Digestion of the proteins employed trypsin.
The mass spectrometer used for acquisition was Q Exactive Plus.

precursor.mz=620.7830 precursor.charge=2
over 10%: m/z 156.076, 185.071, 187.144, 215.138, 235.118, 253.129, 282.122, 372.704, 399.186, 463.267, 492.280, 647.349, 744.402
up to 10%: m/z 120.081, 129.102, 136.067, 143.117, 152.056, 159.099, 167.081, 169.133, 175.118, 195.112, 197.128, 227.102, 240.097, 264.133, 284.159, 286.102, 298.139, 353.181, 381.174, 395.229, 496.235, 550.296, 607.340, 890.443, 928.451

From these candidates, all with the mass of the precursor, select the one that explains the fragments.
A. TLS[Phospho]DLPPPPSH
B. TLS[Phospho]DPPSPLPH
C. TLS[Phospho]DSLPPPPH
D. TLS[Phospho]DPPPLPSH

Candidate B: TLS[Phospho]DPPSPLPH. Matches (b and y ions) = 4 for A, 8 for B, 5 for C and 6 for D.

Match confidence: fairly confident
Annotation: y1 156.076 | y2 253.129 | y4 463.267 | y5 550.296 | y6 647.349 | y7 744.402 | y7 2+ 372.704 | b2 215.138 | y2-H2O 235.118 | y9-H3PO4 928.451 | b2-H2O 197.128 | b3-H3PO4 284.159 | b4-H3PO4 399.186 | b5-H3PO4 496.235 | a2 187.144 | internal PP 195.112 | internal PSPL 395.229 | internal PPSPL 492.280